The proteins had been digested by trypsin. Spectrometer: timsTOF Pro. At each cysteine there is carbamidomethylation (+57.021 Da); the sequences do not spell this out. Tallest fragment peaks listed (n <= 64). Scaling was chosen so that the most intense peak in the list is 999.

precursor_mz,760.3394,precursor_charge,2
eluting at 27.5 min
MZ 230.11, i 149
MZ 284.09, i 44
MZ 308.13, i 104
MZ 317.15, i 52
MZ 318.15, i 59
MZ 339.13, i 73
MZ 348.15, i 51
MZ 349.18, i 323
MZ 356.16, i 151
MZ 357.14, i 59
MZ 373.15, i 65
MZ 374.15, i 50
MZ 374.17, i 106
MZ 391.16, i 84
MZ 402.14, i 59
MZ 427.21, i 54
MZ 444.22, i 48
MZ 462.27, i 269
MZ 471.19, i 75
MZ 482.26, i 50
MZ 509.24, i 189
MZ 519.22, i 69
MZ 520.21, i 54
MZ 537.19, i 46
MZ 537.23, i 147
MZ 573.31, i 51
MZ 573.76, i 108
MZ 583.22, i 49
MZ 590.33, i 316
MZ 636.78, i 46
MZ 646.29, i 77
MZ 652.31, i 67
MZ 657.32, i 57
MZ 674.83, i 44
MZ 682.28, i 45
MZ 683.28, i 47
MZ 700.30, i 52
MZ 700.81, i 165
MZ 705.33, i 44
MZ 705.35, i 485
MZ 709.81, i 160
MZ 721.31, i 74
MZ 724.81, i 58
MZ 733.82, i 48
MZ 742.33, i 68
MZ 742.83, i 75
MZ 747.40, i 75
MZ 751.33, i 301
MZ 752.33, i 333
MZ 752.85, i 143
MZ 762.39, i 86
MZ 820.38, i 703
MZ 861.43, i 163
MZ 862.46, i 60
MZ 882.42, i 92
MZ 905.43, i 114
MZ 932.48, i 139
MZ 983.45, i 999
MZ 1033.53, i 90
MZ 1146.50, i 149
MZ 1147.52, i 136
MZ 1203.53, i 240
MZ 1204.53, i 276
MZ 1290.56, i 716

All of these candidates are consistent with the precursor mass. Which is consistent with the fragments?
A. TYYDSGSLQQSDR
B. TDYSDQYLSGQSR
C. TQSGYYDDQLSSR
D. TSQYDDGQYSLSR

Answer: C
Count of matched b and y ions: 1 for A, 1 for B, 16 for C and 4 for D.

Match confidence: 99%
Peak annotations:
m/z 230.11: b(2)+
m/z 308.13: SGY internal
m/z 317.15: b(3)+
m/z 349.18: y(3)+
m/z 356.16: b(4)-H2O+
m/z 357.14: b(4)-NH3+
m/z 374.17: b(4)+
m/z 462.27: y(4)+
m/z 471.19: SGYY internal
m/z 509.24: a(5)+
m/z 519.22: b(5)-H2O+
m/z 520.21: b(5)-NH3+
m/z 537.23: b(5)+
m/z 573.76: y(9)++
m/z 590.33: y(5)+
m/z 636.78: y(11)-H2O++
m/z 682.28: b(6)-H2O+
m/z 700.30: b(6)+
m/z 700.81: y(12)-H2O++
m/z 705.35: y(6)+
m/z 709.81: y(12)++
m/z 751.33: prec-H2O++
m/z 820.38: y(7)+
m/z 983.45: y(8)+
m/z 1146.50: y(9)+
m/z 1203.53: y(10)+
m/z 1204.53: y(10)+ isotope
m/z 1290.56: y(11)+